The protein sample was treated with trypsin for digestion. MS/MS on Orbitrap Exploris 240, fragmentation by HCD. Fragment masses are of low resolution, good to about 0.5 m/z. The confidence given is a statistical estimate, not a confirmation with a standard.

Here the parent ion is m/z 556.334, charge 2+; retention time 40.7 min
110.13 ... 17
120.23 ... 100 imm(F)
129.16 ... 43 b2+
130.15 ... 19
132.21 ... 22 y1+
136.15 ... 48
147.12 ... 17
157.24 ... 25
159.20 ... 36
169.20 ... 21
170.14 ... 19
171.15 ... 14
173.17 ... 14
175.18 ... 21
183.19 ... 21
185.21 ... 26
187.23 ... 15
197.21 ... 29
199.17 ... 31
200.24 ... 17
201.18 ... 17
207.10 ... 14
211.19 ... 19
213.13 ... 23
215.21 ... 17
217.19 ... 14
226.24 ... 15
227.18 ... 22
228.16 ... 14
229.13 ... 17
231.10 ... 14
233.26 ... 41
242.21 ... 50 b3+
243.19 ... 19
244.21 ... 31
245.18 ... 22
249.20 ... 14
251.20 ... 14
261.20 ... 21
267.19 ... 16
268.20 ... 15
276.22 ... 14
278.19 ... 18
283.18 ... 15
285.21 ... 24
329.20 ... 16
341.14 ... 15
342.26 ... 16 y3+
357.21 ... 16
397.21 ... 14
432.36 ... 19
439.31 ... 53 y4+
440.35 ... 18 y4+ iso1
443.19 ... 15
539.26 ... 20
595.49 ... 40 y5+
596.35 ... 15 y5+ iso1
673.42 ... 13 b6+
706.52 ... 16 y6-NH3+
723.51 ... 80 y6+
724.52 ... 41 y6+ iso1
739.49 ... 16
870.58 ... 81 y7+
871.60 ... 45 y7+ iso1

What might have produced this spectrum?
GALFQRPPLI [secure]

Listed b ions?
b2, b3 and b6.